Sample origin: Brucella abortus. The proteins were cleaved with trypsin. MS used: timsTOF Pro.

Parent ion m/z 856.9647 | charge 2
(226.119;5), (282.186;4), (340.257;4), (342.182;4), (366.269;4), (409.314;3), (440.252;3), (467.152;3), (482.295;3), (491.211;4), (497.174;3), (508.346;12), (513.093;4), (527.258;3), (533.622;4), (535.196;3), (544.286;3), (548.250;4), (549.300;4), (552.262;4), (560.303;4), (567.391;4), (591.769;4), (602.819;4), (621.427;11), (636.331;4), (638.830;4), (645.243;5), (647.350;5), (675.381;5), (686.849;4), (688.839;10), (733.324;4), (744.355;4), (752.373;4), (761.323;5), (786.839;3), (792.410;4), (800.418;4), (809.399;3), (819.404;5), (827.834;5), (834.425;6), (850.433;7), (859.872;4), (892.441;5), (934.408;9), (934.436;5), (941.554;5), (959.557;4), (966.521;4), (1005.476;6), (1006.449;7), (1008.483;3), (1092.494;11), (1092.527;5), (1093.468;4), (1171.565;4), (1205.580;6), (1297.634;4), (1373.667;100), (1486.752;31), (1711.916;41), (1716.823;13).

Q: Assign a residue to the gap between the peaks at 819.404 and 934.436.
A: The gap equals 115.032 and corresponds to asparagine (N) with deamidation, which has a residue mass of 115.027.

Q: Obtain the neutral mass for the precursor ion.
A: Mass (neutral) 1711.915 Da, computed as (m/z − 1.00728) × 2.

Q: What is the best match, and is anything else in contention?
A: LLLPALSAN(deam)GDSNALSR
Confidence in the match: 0.99
Next best: -

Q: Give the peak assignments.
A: 340.257 is b3, 440.252 is int. PALSA, 508.346 is b5, 621.427 is b6, 647.350 is y6, 744.355 is y7-18, 800.418 is y16^2+, 819.404 is y8, 934.436 is y9, 1005.476 is y10, 1092.494 is y11, 1205.580 is y12, 1373.667 is y14, 1486.752 is y15

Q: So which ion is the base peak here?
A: The peak at m/z 1373.667 is assigned to y14, which represents the last 14 residues (PALSANGDSNALSR), charge 1+.

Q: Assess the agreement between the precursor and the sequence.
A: A theoretical m/z of 856.9625 puts the error at +2.6 ppm.

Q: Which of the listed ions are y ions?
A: y6, y8, y9, y10, y11, y12, y14, y15 and y16.

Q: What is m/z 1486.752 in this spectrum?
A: It is y15 at m/z 1486.752: the last 15 residues (LPALSANGDSNALSR), charge 1+.